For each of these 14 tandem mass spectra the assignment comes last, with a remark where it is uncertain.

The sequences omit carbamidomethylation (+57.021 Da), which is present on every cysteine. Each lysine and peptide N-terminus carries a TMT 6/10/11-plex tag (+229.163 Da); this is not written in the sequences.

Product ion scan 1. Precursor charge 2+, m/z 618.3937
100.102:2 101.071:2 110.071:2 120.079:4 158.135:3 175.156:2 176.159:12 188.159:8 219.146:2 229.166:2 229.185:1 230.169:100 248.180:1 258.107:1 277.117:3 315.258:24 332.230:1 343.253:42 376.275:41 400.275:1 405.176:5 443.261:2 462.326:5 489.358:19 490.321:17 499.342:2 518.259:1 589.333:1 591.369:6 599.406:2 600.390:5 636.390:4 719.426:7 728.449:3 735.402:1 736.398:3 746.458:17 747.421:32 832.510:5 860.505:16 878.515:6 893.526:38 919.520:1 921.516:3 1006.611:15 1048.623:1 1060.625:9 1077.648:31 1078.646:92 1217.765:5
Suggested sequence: LVSAM[Oxidation]LK
Conf.: 0.25
Competing matches: LFADALK (0.10); LGVTM[Oxidation]IK (0.05); LGVTIM[Oxidation]K (0.05); something unlisted (0.55)
Measured neutral mass: 1234.773 Da
Peaks accounted for, assuming the first: 230.169 cleaved tag; 315.258 a1+; 343.253 b1+; 376.275 y1+; 405.176 internal VSAM[Oxidation]; 489.358 y2+; 600.390 b4+; 636.390 y3+; 719.426 a5+; 747.421 b5+; 832.510 a6+; 860.505 b6+; 893.526 y6+

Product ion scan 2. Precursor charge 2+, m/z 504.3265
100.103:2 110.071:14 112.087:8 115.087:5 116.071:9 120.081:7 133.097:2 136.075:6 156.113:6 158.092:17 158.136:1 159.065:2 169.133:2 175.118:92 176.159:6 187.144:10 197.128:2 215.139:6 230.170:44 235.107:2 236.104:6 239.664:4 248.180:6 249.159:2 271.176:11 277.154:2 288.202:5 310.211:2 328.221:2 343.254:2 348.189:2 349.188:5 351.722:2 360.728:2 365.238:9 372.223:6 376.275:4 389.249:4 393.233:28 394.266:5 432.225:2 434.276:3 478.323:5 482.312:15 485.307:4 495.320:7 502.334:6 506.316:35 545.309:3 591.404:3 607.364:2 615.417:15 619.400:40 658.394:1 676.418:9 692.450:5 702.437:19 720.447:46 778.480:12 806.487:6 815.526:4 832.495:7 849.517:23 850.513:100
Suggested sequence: unidentified
Measured neutral mass: 1006.638 Da

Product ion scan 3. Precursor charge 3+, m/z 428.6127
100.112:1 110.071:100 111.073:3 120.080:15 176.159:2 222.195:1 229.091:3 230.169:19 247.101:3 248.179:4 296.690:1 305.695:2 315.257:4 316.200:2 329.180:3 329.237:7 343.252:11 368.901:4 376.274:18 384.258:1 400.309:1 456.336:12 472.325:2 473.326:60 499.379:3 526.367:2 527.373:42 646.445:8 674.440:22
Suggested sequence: LLAFHPK
Conf.: 0.90
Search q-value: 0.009; Organism: Nematostella vectensis; Measured neutral mass: 1282.816 Da
Peaks accounted for: 110.071 imm H; 111.073 imm H 13C; 120.080 imm F; 230.169 cleaved tag; 305.695 y3++; 315.257 a1+; 343.252 b1+; 376.274 y1+; 456.336 b2+; 473.326 y2+; 499.379 a3+; 527.373 b3+; 646.445 a4+; 674.440 b4+

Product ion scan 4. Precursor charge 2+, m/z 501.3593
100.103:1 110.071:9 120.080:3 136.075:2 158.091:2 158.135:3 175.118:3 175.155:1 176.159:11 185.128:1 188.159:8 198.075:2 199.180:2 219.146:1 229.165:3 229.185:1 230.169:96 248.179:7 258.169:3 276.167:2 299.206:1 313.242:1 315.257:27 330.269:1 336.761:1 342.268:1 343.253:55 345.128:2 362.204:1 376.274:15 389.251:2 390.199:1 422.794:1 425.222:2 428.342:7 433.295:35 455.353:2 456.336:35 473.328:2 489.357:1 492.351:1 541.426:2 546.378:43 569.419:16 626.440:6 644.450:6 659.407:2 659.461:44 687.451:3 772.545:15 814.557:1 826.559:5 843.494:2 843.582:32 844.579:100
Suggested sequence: not identified
Measured neutral mass: 1000.704 Da

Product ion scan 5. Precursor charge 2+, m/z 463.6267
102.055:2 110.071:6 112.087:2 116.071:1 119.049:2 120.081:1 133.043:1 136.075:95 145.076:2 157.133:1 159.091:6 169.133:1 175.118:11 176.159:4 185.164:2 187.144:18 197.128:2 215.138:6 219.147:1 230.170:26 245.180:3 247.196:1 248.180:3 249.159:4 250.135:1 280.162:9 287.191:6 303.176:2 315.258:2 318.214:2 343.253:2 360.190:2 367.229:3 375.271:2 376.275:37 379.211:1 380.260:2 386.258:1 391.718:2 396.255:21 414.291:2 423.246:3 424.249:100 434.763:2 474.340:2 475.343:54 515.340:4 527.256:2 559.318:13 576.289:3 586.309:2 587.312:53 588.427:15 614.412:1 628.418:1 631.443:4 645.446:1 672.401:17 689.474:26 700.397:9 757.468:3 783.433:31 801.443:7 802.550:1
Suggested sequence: no peptide assigned
Measured neutral mass: 925.239 Da

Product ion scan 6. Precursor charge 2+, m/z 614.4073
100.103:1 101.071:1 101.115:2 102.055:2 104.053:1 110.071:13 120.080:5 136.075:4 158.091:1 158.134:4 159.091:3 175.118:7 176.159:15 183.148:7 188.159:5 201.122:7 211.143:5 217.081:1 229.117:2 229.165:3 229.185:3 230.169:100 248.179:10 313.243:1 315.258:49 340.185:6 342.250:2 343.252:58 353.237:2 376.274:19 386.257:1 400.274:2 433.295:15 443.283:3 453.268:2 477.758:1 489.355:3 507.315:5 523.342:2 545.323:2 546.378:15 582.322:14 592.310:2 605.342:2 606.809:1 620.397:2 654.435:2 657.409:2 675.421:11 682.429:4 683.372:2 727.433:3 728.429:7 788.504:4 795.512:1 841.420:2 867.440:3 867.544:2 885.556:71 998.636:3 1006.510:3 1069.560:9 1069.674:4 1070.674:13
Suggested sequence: IPLELGK
Conf.: 0.45
Competing matches: IPIELGK (0.45)
The I/L forms fit the peaks equally well.
Measured neutral mass: 1226.800 Da
Peaks accounted for, assuming the first: 102.055 imm E; 183.148 internal PL-CO; 211.143 internal PL; 230.169 cleaved tag; 315.258 a1+; 340.185 internal PLE; 343.252 b1+; 376.274 y1+; 433.295 y2+; 443.283 y6++; 453.268 internal PLEL; 546.378 y3+; 654.435 a4+; 657.409 y4-H2O+; 675.421 y4+; 682.429 b4+; 788.504 y5+; 795.512 b5+; 867.544 y6-H2O+; 885.556 y6+

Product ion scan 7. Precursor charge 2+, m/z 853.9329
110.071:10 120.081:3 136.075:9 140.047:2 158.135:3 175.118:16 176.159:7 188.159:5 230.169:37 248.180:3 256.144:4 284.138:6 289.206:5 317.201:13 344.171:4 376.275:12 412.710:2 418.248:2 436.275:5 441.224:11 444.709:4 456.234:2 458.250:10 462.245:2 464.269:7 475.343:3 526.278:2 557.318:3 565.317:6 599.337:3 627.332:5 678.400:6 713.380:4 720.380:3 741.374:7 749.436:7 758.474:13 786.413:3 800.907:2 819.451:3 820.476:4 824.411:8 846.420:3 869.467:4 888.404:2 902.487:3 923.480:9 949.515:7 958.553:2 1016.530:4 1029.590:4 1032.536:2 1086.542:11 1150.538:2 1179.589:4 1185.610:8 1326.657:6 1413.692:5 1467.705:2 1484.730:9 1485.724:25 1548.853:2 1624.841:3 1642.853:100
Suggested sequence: SFYNM[Oxidation]VYVPWR
Conf.: 0.99
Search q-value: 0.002; Organism: Nematostella vectensis; Measured neutral mass: 1705.851 Da
Peaks accounted for: 120.081 imm F; 136.075 imm Y; 175.118 y1+; 230.169 cleaved tag; 289.206 a1+; 317.201 b1+; 344.171 y2-NH3+; 436.275 a2+; 441.224 y3-NH3+; 458.250 y3+; 464.269 b2+; 557.318 y4+; 599.337 a3+; 627.332 b3+; 713.380 a4+; 720.380 y5+; 741.374 b4+; 819.451 y6+; 824.411 b5-CH4SO+; 888.404 b5+; 902.487 y7-CH4SO+; 923.480 b6-CH4SO+; 1016.530 y8-CH4SO+; 1086.542 b7-CH4SO+; 1150.538 b7+; 1179.589 y9-CH4SO+; 1185.610 b8-CH4SO+; 1326.657 y10-CH4SO+

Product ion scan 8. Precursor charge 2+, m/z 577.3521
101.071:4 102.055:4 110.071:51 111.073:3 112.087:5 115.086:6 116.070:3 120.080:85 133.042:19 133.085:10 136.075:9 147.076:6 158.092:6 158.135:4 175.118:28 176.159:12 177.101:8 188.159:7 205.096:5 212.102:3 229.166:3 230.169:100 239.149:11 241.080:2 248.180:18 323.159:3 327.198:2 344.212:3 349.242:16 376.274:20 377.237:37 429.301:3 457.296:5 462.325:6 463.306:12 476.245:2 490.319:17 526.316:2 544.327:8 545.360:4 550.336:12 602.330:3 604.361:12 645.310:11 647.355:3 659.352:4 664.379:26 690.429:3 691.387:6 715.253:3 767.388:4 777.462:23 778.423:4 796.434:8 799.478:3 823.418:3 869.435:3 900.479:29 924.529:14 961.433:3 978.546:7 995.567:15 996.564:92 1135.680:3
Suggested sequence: no confident match
Measured neutral mass: 1152.690 Da

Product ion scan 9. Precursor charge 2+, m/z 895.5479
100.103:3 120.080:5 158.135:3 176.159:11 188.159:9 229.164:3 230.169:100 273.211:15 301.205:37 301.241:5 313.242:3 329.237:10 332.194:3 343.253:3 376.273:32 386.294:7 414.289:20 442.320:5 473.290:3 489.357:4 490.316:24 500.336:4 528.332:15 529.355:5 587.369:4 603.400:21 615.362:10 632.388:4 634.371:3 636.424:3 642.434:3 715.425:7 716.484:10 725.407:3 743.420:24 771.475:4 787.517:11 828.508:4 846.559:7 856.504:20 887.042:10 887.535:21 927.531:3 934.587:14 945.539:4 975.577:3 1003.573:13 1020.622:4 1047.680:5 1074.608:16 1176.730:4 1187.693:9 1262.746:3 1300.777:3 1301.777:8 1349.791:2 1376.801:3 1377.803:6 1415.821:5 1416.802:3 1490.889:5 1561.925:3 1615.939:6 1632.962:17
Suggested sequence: no peptide assigned
Measured neutral mass: 1789.081 Da

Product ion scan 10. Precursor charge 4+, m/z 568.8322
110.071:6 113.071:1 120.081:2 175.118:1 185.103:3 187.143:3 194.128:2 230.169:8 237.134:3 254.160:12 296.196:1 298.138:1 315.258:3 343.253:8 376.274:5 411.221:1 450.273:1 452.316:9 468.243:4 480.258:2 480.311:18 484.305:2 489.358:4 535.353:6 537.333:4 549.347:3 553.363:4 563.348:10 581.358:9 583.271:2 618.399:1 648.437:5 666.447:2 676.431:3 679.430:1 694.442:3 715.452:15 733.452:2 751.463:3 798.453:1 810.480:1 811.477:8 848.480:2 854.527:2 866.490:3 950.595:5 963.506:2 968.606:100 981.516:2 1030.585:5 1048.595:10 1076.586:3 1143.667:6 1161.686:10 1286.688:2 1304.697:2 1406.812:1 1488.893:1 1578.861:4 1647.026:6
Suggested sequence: not identified
Measured neutral mass: 2271.300 Da

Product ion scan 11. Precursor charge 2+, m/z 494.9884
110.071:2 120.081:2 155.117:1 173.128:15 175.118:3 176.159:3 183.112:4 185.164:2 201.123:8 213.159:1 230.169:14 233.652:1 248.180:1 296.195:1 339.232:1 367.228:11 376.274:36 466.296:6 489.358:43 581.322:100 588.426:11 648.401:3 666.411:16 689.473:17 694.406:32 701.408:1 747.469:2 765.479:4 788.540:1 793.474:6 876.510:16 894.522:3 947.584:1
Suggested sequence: none found
Measured neutral mass: 987.962 Da

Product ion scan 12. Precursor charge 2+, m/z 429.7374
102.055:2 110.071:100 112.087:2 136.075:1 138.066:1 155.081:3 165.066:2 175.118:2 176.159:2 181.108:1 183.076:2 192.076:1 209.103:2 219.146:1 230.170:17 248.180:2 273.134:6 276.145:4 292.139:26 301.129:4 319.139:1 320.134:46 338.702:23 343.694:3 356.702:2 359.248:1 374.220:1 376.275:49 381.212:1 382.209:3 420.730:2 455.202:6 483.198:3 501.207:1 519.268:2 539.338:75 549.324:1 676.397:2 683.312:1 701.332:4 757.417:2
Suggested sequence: none found
Measured neutral mass: 857.460 Da

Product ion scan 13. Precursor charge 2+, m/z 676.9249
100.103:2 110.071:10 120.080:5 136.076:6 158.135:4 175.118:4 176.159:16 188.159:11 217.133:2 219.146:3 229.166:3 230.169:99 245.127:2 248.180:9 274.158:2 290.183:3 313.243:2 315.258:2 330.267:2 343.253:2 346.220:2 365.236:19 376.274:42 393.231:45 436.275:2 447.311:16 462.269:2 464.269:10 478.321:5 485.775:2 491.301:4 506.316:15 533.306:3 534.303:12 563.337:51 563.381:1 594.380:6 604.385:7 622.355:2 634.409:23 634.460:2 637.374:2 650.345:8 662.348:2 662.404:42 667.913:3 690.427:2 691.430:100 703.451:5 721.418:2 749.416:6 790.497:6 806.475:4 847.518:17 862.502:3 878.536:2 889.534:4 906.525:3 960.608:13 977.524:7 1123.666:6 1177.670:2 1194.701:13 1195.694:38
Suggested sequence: YLGVPFAK
Conf.: 0.90
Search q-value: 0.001; Organism: Nematostella vectensis; Measured neutral mass: 1351.835 Da
Peaks accounted for: 120.080 imm F; 136.076 imm Y; 217.133 internal PF-CO; 230.169 cleaved tag; 245.127 internal PF; 346.220 y4++; 365.236 a1+; 376.274 y1+; 393.231 b1+; 447.311 y2+; 478.321 a2+; 506.316 b2+; 563.337 b3+; 594.380 y3+; 634.409 a4+; 662.404 b4+; 667.913 precursor-H2O++; 691.430 y4+; 790.497 y5+; 847.518 y6+; 906.525 b6+; 960.608 y7+

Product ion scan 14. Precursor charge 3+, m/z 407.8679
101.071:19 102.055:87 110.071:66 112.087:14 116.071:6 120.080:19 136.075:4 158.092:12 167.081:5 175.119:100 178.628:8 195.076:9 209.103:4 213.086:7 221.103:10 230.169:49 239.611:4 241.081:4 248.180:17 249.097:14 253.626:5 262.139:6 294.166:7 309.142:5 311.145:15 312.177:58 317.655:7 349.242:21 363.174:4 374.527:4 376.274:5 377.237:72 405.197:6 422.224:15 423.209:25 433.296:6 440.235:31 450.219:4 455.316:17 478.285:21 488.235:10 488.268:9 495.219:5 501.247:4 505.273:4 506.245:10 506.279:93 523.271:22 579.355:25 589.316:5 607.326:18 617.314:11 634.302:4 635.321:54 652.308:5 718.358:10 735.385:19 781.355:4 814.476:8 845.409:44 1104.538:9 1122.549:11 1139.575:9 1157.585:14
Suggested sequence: FEEM[Oxidation]QHR
Conf.: 0.90
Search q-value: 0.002; Organism: Nematostella vectensis; Measured neutral mass: 1220.582 Da
Peaks accounted for: 101.071 imm Q; 102.055 imm E; 110.071 imm H; 112.087 imm R-NH3; 120.080 imm F; 158.092 y1-NH3+; 175.119 y1+; 230.169 cleaved tag; 294.166 y2-H2O+; 312.177 y2+; 349.242 a1+; 377.237 b1+; 422.224 y3-H2O+; 423.209 y3-NH3+; 440.235 y3+; 478.285 a2+; 488.268 b2-H2O+; 506.279 b2+; 523.271 y4-CH4SO+; 607.326 a3+; 617.314 b3-H2O+; 635.321 b3+; 718.358 b4-CH4SO+; 781.355 y6-CH4SO+

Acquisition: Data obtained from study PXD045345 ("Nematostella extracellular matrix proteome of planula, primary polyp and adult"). Sample organism: Nematostella vectensis. For digestion, trypsin was used. The peptides were measured on Q Exactive.